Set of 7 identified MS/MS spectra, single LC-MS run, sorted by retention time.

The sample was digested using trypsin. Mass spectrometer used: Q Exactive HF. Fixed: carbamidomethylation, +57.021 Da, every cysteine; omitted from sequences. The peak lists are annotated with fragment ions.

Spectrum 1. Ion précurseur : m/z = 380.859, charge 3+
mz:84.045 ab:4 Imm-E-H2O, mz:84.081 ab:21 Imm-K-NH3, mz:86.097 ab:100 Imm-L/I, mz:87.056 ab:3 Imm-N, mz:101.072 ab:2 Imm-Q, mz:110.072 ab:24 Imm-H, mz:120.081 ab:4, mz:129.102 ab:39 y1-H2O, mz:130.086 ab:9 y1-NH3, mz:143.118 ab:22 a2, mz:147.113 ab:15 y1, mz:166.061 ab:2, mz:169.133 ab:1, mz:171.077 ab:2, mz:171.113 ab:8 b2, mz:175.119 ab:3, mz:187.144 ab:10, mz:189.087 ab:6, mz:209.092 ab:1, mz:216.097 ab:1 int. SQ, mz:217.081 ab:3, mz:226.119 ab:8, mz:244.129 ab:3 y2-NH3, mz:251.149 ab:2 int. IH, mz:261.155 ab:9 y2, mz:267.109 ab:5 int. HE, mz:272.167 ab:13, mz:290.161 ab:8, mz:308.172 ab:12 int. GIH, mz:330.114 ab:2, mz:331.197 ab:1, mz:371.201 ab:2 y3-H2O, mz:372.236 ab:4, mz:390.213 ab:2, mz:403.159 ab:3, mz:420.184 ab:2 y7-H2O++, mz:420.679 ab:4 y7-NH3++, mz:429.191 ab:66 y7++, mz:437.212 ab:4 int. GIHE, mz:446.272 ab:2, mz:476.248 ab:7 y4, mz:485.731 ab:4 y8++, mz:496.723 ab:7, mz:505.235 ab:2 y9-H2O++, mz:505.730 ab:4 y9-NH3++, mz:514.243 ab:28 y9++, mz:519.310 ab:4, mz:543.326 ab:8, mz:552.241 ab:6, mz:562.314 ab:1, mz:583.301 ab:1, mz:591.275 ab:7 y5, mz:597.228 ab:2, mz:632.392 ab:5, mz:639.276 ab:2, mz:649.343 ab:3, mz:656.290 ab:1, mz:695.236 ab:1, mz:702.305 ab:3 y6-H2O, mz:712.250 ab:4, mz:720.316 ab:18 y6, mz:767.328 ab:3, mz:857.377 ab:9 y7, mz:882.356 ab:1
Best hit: LGIHEDSQNK [very strong]
Calculated mass: 1139.5571 Da
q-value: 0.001
Observed mass: 1139.555 Da
Order not shown by the fragments: S7-Q8

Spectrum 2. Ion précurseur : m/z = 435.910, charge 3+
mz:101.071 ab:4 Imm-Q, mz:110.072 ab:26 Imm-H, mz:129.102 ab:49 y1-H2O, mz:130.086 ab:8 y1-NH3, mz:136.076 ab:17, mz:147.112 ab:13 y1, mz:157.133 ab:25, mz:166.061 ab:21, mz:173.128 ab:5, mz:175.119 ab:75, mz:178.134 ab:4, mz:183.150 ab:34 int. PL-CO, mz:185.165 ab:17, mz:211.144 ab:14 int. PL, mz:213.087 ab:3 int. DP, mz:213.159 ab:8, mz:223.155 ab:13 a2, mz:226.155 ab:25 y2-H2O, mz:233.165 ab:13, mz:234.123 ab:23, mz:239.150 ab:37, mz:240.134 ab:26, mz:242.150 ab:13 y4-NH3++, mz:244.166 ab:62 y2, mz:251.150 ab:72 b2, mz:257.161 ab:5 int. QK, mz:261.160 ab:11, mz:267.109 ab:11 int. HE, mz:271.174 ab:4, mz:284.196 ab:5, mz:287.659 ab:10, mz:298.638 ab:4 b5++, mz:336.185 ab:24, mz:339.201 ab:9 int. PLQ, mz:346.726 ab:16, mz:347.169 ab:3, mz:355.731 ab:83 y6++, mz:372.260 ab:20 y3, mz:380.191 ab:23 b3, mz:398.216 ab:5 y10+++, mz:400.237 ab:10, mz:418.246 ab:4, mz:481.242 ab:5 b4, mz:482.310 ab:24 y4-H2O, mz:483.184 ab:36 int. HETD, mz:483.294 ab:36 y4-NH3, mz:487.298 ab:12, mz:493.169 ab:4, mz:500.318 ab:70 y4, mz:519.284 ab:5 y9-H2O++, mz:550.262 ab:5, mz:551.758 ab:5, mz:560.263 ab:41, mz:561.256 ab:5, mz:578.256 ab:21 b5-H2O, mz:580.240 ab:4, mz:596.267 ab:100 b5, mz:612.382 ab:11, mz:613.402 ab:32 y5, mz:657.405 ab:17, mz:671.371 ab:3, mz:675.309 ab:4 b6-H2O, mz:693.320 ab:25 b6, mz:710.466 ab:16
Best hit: LHETDPLQKPK [very strong]
Calculated mass: 1304.7089 Da
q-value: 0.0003
Observed mass: 1304.708 Da
Order not shown by the fragments: none

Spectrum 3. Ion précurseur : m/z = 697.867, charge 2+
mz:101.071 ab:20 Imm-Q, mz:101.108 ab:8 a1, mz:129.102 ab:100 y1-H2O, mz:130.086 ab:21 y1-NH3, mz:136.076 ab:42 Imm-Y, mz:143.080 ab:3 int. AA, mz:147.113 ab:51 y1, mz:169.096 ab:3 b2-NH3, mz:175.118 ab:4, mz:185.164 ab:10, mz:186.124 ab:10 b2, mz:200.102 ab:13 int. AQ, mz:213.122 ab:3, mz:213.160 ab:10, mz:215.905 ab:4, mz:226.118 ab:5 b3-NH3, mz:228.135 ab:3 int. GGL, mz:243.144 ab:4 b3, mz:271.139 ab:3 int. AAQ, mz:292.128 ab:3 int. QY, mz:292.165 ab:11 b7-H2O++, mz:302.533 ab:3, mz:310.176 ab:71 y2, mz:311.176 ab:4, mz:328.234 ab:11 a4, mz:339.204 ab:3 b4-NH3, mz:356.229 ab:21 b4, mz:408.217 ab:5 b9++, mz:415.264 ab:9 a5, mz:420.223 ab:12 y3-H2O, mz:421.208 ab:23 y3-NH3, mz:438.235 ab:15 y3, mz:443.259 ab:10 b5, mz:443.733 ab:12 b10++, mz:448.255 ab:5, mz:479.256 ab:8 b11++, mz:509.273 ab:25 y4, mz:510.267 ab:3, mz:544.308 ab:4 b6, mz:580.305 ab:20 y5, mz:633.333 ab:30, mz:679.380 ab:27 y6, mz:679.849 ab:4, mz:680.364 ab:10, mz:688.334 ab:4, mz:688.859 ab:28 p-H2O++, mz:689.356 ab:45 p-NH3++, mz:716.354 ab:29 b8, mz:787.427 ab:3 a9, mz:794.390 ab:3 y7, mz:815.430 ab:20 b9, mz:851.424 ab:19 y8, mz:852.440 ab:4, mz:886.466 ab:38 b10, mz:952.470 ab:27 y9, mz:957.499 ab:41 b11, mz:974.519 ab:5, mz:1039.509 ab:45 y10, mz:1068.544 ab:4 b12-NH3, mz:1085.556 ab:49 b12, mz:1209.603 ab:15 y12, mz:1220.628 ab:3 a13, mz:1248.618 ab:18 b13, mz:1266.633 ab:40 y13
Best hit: KGGLSTGDVAAQYK [very strong]
Calculated mass: 1393.7201 Da
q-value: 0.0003
Observed mass: 1393.719 Da
Order not shown by the fragments: none

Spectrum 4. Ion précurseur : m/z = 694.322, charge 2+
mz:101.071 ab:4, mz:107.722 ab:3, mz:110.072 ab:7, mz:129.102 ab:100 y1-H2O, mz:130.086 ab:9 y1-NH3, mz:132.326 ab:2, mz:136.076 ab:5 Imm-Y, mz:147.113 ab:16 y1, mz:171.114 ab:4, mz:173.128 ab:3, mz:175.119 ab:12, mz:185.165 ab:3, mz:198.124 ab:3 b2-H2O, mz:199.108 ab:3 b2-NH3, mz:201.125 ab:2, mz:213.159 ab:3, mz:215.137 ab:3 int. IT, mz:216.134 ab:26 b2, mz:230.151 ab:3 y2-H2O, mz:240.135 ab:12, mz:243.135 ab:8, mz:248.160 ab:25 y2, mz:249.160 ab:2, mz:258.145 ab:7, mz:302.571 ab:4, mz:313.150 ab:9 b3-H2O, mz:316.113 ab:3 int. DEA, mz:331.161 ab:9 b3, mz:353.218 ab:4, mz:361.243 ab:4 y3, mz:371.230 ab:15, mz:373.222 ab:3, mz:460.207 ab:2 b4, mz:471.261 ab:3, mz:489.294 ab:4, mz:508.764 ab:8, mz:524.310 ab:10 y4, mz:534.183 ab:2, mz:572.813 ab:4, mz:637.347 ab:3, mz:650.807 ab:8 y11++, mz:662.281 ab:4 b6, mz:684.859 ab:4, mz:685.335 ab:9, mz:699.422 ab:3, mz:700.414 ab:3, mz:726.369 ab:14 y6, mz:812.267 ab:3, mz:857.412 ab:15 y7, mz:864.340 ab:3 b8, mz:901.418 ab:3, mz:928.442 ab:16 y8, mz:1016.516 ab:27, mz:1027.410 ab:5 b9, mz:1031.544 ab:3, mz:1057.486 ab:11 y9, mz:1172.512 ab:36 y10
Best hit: SKDEAMSDYITK [very strong]
Calculated mass: 1386.6337 Da
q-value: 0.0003
Observed mass: 1386.629 Da
Order not shown by the fragments: S7-D8

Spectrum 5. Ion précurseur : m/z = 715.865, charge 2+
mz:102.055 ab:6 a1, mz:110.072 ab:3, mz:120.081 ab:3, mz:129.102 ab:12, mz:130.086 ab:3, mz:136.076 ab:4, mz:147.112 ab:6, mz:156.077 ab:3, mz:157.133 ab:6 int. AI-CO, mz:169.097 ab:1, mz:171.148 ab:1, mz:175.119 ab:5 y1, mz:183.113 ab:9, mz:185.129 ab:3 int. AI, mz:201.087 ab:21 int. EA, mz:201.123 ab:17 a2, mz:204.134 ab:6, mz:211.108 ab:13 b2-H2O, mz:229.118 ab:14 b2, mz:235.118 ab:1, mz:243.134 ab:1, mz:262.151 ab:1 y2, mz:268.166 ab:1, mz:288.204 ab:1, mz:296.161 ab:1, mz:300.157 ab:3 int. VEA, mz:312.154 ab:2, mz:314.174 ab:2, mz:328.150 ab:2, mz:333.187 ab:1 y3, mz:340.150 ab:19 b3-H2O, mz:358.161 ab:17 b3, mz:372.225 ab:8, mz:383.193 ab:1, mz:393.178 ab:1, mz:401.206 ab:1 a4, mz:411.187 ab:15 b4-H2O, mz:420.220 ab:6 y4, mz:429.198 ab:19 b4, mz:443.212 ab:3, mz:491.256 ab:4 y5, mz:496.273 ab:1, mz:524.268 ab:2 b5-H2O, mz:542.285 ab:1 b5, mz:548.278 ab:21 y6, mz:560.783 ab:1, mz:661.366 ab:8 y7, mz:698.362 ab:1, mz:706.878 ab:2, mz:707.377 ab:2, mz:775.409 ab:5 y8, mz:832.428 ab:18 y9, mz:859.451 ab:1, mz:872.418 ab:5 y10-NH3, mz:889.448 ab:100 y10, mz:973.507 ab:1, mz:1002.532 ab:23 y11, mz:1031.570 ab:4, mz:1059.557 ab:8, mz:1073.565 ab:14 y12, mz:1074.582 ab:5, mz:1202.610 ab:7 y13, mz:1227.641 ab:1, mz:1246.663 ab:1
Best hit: EVEAIGGNIGASASR [very strong]
Calculated mass: 1429.7161 Da
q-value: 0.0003
Observed mass: 1429.715 Da
Order not shown by the fragments: E1-V2

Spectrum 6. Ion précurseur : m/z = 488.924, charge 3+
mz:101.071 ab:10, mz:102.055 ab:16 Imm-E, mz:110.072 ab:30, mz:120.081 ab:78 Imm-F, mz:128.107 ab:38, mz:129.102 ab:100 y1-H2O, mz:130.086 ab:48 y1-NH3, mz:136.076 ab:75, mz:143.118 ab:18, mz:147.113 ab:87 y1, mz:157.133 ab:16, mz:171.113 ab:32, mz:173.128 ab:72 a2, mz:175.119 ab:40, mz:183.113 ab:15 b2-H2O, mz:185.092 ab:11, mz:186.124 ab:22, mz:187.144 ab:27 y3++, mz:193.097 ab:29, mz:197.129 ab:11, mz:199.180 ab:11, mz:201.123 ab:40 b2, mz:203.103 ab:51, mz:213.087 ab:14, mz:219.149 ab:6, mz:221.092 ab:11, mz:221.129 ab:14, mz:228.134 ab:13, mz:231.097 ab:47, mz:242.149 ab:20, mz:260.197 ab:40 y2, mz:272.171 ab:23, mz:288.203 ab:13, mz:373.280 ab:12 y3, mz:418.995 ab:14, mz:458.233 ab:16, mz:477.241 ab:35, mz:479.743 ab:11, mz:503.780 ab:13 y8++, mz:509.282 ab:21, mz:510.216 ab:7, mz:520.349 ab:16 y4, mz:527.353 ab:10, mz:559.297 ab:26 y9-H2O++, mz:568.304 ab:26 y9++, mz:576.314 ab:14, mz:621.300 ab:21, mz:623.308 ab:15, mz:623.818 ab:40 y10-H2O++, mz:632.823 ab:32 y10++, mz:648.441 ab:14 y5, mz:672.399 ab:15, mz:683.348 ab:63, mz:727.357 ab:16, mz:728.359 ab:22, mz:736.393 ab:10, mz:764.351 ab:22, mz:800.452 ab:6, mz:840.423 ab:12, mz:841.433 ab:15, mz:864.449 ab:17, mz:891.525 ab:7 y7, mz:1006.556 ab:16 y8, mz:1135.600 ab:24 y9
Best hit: TVEEDNEKFLLK [very strong]
Calculated mass: 1463.7508 Da
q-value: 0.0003
Observed mass: 1463.750 Da
Order not shown by the fragments: T1-V2, N6-E7

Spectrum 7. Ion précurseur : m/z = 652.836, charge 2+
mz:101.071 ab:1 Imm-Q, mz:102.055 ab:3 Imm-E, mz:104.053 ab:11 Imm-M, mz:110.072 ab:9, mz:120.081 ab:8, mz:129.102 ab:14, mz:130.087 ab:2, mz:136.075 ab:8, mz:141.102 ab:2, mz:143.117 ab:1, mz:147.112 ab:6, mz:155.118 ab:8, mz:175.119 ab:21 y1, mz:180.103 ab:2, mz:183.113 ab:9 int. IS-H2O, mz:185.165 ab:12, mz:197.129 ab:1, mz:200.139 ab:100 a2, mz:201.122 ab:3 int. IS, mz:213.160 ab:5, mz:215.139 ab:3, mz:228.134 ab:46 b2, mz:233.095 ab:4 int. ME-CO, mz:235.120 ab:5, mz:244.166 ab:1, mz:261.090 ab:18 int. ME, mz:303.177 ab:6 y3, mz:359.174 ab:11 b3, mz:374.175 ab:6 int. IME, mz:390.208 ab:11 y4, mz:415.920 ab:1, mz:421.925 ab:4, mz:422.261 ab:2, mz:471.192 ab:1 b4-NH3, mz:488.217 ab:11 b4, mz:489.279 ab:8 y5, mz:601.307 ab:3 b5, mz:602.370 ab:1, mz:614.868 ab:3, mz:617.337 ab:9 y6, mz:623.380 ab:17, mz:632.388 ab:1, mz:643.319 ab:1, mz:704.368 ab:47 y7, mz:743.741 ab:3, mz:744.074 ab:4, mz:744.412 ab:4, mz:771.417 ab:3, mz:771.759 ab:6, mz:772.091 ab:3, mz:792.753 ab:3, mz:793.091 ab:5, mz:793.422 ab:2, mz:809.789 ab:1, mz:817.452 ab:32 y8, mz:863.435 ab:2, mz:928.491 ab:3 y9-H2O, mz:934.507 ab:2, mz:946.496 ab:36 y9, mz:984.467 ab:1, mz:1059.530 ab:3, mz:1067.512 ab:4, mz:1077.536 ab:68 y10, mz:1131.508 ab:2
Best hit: NIMEISQVSGAR [very strong]
Calculated mass: 1303.6554 Da
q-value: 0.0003
Observed mass: 1303.657 Da
Order not shown by the fragments: N1-I2, G10-A11